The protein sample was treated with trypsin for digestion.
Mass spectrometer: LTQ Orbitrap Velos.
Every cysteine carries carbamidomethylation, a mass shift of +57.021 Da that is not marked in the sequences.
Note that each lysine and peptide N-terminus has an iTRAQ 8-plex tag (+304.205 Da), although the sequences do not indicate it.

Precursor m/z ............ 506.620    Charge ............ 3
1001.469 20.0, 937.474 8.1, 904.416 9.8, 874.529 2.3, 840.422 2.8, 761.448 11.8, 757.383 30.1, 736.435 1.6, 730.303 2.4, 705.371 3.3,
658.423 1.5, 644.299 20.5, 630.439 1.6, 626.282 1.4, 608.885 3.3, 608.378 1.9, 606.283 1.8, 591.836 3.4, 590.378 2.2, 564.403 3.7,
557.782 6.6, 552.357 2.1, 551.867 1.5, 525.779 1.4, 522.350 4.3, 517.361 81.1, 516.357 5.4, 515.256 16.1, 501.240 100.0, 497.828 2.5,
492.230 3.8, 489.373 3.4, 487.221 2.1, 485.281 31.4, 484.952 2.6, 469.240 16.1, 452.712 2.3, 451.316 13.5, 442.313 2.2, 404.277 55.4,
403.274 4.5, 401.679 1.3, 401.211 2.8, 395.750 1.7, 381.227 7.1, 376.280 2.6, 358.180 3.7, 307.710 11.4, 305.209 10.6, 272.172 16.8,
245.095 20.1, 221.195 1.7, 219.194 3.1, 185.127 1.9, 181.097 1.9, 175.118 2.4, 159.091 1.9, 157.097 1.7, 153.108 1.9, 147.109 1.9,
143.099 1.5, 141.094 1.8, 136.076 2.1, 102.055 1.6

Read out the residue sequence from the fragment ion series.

A neutral mass of 1516.838 Da follows from the precursor at m/z 506.620 with charge 3+.

In the y series, reading runs from the C-terminus and begins at water plus a proton (19.018):
y1 175.118: +156.100 = R
y2 272.172: +97.054 = P
y3 401.211: +129.039 = E
y4 515.256: +114.045 = N
y5 644.299: +129.043 = E
y6 757.383: +113.084 = L/I
y7 904.416: +147.033 = M(+15.99)
y8 1001.469: +97.053 = P
From the final y ion to the whole peptide (MH+): 516.38 = a mass that would fit L/I + V, after taking off the terminal +304.21

b series, reading in from the N-terminus, initial value a proton (1.007):
b1 404.277: +403.270 = V with the terminal +304.21
b2 517.361: +113.084 = L/I
b4 761.448: +244.087 = a mass that would fit D + E, or M(+15.99) + P
b5 874.529: +113.081 = L/I

The assignment is VLPM[Oxidation]LENEPR, and calculation gives its mass as 1516.823 Da. Note that the steps do not separate L from I.

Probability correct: 90%
Labelled peaks: 102.055 is imm(E); 175.118 is y1+; 245.095 is internal PM[Oxidation]; 272.172 is y2+; 305.209 is intact tag; 358.180 is internal LPM[Oxidation]; 376.280 is a1+; 401.211 is y3+; 404.277 is b1+; 452.712 is y7++; 469.240 is y8-CH4SO++; 485.281 is prec-CH4SO+++; 487.221 is internal PM[Oxidation]LE; 489.373 is a2+; 492.230 is y8-H2O++; 501.240 is y8++; 515.256 is y4+; 517.361 is b2+; 525.779 is y9-CH4SO++; 557.782 is y9++; 626.282 is y5-H2O+; 644.299 is y5+; 730.303 is internal PM[Oxidation]LENE; 757.383 is y6+; 761.448 is b4+; 840.422 is y7-CH4SO+; 874.529 is b5+; 904.416 is y7+; 937.474 is y8-CH4SO+; 1001.469 is y8+